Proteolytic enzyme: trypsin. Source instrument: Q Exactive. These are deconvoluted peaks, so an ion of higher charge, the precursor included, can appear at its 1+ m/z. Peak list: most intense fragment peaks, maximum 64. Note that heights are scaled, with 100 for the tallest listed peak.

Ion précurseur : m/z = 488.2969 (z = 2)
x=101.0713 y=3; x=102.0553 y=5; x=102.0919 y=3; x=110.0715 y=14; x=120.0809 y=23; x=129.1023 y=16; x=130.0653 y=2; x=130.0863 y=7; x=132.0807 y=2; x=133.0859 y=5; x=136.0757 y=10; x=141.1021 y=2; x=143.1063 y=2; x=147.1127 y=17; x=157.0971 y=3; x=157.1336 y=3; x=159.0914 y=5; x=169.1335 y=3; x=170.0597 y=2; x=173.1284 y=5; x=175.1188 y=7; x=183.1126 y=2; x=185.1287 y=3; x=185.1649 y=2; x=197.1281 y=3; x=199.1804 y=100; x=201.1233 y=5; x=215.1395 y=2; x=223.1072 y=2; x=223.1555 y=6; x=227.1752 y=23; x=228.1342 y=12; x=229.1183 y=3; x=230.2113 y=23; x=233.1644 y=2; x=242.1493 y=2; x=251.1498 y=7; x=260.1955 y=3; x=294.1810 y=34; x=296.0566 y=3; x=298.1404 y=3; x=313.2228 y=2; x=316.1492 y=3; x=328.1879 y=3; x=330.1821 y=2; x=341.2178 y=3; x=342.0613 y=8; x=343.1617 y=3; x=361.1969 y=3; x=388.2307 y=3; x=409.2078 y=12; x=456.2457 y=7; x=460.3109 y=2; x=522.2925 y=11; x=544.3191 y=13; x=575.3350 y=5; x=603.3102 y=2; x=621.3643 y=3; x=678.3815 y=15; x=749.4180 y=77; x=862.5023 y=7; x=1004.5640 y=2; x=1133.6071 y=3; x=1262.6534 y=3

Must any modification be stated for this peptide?
No, none.

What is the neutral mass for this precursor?
Mass (neutral) 974.579 Da, computed as (m/z − 1.00728) × 2.

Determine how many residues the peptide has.
9 amino acid residues.

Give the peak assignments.
147.1127 = y1+ | 294.1810 = y2+ | 409.2078 = y3+ | 522.2925 = y4+ | 621.3643 = y5+ | 678.3815 = y6+ | 749.4180 = y7+ | 862.5023 = y8+ | 227.1752 = b2+ | 129.1023 = y1-H2O+ | 130.0863 = y1-NH3+ | 199.1804 = a2+ | 157.0971 = int. GV | 157.1336 = int. IA-CO | 185.1287 = int. IA | 201.1233 = int. LD-CO | 228.1342 = int. AGV | 229.1183 = int. LD | 242.1493 = int. IAG | 328.1879 = int. VLD | 341.2178 = int. IAGV | 120.0809 = imm. F

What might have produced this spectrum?
LIAGVLDFK
Conf.: 0.99

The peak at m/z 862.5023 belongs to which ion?
The identity of the m/z 862.5023 peak is y8+: the last 8 residues (IAGVLDFK), charge 1+.